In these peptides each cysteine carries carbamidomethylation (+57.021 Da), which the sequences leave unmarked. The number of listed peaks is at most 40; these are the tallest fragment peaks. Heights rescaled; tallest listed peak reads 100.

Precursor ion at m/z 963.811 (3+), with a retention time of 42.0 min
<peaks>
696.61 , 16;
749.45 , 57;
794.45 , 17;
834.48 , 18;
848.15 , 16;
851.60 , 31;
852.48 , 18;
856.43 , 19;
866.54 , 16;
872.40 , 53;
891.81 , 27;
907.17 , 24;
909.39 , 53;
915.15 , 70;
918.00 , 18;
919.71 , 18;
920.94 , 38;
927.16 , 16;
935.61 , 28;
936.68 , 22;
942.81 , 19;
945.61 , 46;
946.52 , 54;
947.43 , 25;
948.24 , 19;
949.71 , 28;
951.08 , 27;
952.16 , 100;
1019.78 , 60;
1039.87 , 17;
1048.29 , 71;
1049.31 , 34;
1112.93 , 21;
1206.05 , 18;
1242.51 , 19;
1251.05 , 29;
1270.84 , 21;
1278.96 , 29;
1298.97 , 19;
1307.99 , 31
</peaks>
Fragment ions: -
Candidate peptides: no peptide assigned
Observed mass: 2888.411 Da

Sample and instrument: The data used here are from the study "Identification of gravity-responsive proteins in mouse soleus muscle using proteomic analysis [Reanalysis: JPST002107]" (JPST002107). The sample material stems from Mus musculus. Proteolysis: trypsin. Fragmentation was carried out by CID, with LTQ Orbitrap Elite as the instrument. Expect fragment mass errors of up to 0.5 m/z.